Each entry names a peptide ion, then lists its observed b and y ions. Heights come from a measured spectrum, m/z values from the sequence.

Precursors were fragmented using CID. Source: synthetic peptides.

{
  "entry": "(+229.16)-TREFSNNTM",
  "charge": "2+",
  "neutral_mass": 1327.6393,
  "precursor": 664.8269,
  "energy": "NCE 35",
  "mz": [251.106,331.218,365.149,382.219,425.735,482.756,487.319,499.722,539.778,566.224,590.301,616.362,713.292,763.430,850.462,964.505,998.436,1078.548,1179.596],
  "intensity": [9,6,2,7,7,43,15,4,100,4,83,26,6,13,9,22,7,24,4],
  "annotation": ["y2","b1","y3","b4++","b5++","b6++","b2","y8++","b7++","y5","b8++","b3","y6","b4","b5","b6","y8","b7","b8"]
}

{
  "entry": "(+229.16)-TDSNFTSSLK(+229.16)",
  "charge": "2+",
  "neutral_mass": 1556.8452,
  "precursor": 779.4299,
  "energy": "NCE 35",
  "mz": [331.218,376.276,446.245,489.360,513.295,533.277,576.392,614.325,647.320,663.424,764.472,794.388,895.436,911.540,982.468,1025.583,1069.500,1112.615,1182.584,1227.642],
  "intensity": [14,55,99,20,3,11,29,1,32,43,58,25,20,31,13,17,18,100,20,23],
  "annotation": ["b1","y1","b2","y2","y7++","b3","y3","y9++","b4","y4","y5","b5","b6","y6","b7","y7","b8","y8","b9","y9"]
}

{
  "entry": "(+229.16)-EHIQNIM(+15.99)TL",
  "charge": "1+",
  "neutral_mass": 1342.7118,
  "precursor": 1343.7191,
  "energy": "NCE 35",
  "mz": [496.272,609.356,735.371,737.414,851.457,964.541,985.514,1111.577,1212.624],
  "intensity": [15,25,2,27,53,100,15,26,15],
  "annotation": ["b2","b3","y6","b4","b5","b6","y8","b7","b8"]
}

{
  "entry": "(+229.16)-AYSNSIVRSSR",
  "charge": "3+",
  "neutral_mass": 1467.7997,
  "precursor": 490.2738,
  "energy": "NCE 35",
  "mz": [175.119,253.146,262.151,301.207,302.680,349.183,359.222,402.738,459.759,464.271,503.275,505.284,551.303,560.819,584.807,604.353,647.851,665.346,717.437,752.378,865.462],
  "intensity": [31,4,12,19,8,38,15,65,15,46,19,8,38,23,65,19,100,62,4,77,23],
  "annotation": ["y1","y4++","y2","b1","y5++","y3","y6++","y7++","y8++","b2","y9++","y4","b3","b8++","y10++","y5","b10++","b4","y6","b5","b6"]
}

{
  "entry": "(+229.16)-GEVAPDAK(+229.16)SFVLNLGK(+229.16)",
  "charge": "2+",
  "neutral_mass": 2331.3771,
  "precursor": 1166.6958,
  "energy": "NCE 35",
  "mz": [376.276,416.234,433.297,515.303,546.381,586.340,613.861,657.377,660.424,683.393,730.911,767.990,773.508,780.445,798.419,825.503,836.987,869.457,872.577,874.030,894.009,909.548,950.551,959.082,979.062,1019.645,1023.604,1106.677,1226.714,1313.747,1460.815,1463.935,1534.972,1559.883,1649.999,1672.967,1747.052,1787.010,1818.089,1900.094,1917.157,1957.116],
  "intensity": [44,28,10,35,19,56,1,3,10,6,10,100,29,13,66,3,19,7,29,38,32,60,15,31,29,25,13,68,15,16,26,6,72,19,6,21,44,15,13,10,7,18],
  "annotation": ["y1","b2","y2","b3","y3","b4","b8++","b9++","y4","b5","b10++","y10++","y5","b11++","b6","y11++","b12++","b7","y6","y12++","b13++","y13++","b14++","y14++","b15++","y7","y15++","y8","b8","b9","b10","y9","y10","b11","y11","b12","y12","b13","y13","b14","y14","b15"]
}

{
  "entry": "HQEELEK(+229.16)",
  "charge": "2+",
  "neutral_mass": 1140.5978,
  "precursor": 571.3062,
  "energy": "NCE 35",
  "mz": [266.125,376.276,395.167,438.747,502.777,505.318,524.210,618.402,637.294,747.445,766.337,876.488,1004.546],
  "intensity": [33,67,22,11,44,78,56,44,22,44,22,100,11],
  "annotation": ["b2","y1","b3","y5++","y6++","y2","b4","y3","b5","y4","b6","y5","y6"]
}

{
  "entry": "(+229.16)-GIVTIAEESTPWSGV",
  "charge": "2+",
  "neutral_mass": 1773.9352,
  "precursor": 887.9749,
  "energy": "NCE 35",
  "mz": [400.276,499.344,545.272,600.392,646.320,713.476,733.352,784.513,862.394,913.556,991.437,1042.598,1062.474,1129.630,1175.558,1230.678,1276.606,1375.674,1513.810],
  "intensity": [2,5,69,4,15,22,11,13,10,14,7,21,17,18,2,100,4,1,2],
  "annotation": ["b2","b3","y5","b4","y6","b5","y7","b6","y8","b7","y9","b8","y10","b9","y11","b10","y12","y13","b12"]
}

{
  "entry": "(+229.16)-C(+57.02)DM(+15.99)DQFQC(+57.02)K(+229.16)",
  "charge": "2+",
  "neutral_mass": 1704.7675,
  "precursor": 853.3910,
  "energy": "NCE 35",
  "mz": [505.228,536.306,767.290,811.433,939.492,1201.554],
  "intensity": [67,17,50,17,100,17],
  "annotation": ["b2","y2","b4","y4","y5","y7"]
}

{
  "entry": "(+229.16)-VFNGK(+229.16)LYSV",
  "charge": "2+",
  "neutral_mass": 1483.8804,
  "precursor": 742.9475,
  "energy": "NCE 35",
  "mz": [329.239,448.276,476.307,502.818,559.360,590.350,640.892,647.371,684.408,838.524,895.545,1004.629,1009.588,1156.656],
  "intensity": [20,2,9,26,37,9,100,5,62,3,13,3,14,39],
  "annotation": ["b1","y6++","b2","b5++","b6++","b3","b7++","b4","b8++","y5","y6","b5","y7","y8"]
}

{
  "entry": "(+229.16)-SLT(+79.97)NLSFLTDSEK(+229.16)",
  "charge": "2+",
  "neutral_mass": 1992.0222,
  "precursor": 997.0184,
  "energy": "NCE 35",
  "mz": [317.202,376.276,430.286,505.318,592.350,611.300,707.377,725.343,782.379,808.425,838.427,921.509,925.459,1068.578,1072.528,1155.609,1185.612,1268.694,1286.660,1382.736,1401.686,1563.750,1617.761],
  "intensity": [5,25,9,6,100,6,15,4,2,28,23,27,15,27,3,45,11,22,5,57,29,2,6],
  "annotation": ["b1","y1","b2","y2","y3","b3","y4","b4","y11++","y5","b5","y6","b6","y7","b7","y8","b8","y9","b9","y10","b10","y11","b12"]
}

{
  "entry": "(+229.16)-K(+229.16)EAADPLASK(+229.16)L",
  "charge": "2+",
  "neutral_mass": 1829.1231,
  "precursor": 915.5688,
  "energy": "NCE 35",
  "mz": [487.290,489.360,576.392,587.428,627.877,647.429,716.471,787.508,850.021,857.566,858.545,972.593,973.572,1043.630,1114.667,1183.709,1243.710,1254.746,1341.778],
  "intensity": [2,2,5,6,1,5,7,5,15,98,38,13,100,3,5,3,4,4,1],
  "annotation": ["b5++","y2","y3","b1","b8++","y4","b2","b3","b10++","y6","b4","y7","b5","y8","y9","b7","y10","b8","b9"]
}